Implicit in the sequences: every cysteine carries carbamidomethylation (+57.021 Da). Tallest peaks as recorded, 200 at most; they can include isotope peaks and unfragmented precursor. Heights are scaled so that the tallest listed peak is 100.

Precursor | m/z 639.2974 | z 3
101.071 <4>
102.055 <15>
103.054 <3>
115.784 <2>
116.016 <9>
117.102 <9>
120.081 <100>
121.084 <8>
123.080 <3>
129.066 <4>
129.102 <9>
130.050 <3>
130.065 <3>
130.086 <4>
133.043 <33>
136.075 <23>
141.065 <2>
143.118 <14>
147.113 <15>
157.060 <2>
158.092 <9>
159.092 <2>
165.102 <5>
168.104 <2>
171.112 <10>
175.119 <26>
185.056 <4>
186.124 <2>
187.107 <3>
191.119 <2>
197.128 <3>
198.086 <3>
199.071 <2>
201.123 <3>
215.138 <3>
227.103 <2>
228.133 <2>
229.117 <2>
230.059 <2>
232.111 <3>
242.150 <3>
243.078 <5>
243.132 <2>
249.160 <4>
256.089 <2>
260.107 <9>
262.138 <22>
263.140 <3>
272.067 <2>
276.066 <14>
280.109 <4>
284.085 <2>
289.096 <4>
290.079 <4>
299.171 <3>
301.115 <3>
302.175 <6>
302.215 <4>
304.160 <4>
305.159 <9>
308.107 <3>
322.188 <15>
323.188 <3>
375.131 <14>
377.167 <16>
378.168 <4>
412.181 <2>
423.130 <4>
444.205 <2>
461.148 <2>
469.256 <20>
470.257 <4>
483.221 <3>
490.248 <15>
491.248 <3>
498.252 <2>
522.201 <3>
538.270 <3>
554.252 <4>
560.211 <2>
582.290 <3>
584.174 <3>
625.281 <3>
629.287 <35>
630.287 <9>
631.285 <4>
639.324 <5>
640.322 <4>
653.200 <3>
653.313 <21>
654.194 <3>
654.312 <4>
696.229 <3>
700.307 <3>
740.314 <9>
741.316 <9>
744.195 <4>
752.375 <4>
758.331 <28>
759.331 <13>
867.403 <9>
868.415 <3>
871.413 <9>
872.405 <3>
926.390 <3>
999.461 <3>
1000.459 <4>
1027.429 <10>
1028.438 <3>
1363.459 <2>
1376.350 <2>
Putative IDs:
- VASDGLGAAFCDVYLDDK (0.99)
Formula: C83H126N20O30S
Mass error: +1.8 ppm
Explained intensity: 46%
Bonds covered: 9 of 17
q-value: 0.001
Protein: Chalcone isomerase domain-containing protein (PTTT1_LOCUS25054, A0A8J9TMZ6)
Order taken from the database: V1-A2, S3-F10
Assignments: 120.081 Imm-F, 121.084 Imm-F M+1, 129.102 y1-H2O, 130.086 y1-NH3, 133.043 Imm-C(cam), 136.075 Imm-Y, 143.118 a2, 147.113 y1, 171.112 b2, 228.133 GLG internal, 242.150 LGA internal, 262.138 y2, 263.140 y2 M+1, 299.171 GLGA internal, 375.131 CDV internal, 377.167 y3, 378.168 y3 M+1, 412.181 b5-H2O, 423.130 FCD internal, 490.248 y4, 491.248 DVYL internal, 522.201 FCDV internal, 582.290 b7-H2O, 653.313 y5, 654.312 y5 M+1, 752.375 y6, 867.403 y7, 871.413 b10-H2O, 1027.429 y8, 1028.438 y8 M+1

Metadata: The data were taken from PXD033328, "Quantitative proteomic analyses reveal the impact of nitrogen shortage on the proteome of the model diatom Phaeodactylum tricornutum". The sample was prepared from Phaeodactylum tricornutum. The sample was digested using trypsin. The instrument in this experiment was Q Exactive HF; ions were fragmented by HCD.